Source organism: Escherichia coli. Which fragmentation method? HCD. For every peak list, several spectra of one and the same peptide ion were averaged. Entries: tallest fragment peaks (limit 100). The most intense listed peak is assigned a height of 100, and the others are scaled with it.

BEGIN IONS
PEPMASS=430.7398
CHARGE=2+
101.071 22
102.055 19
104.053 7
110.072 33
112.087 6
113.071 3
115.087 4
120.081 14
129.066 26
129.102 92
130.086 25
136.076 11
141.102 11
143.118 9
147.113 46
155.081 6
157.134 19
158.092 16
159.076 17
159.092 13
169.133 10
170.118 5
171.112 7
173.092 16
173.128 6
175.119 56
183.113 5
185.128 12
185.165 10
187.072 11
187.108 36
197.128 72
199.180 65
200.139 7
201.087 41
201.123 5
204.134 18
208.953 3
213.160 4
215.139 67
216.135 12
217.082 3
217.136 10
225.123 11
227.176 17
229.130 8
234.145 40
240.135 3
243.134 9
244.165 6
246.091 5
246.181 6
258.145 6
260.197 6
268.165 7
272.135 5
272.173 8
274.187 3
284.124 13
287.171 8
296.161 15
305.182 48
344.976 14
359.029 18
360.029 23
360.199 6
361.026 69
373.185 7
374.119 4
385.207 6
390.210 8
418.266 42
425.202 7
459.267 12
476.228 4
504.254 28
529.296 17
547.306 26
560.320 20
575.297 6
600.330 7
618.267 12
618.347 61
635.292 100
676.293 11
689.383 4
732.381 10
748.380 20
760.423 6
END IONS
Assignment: EIAEIASK
Conf.: 0.99
Modifications: none
Chemical formula: C37H65N9O14
Cleavages seen: 6 of 7
Organism: Escherichia coli
Stretches of unproven order: E1-I2
Fragment ions: 147.113 -> y1 +K; 234.145 -> y2 +S; 305.182 -> y3 +A; 418.266 -> y4 +I; 547.306 -> y5 +E; 618.347 -> y6 +A; 243.134 -> b2 +EI; 129.102 -> y1-H2O; 130.086 -> y1-NH3; 216.135 -> y2-H2O; 287.171 -> y3-H2O; 201.123 -> y4-NH3^2; 529.296 -> y5-H2O; 600.330 -> y6-H2O; 225.123 -> b2-H2O; 296.161 -> b3-H2O; 425.202 -> b4-H2O; 102.055 -> a1; 215.139 -> a2; 385.207 -> int. AEIA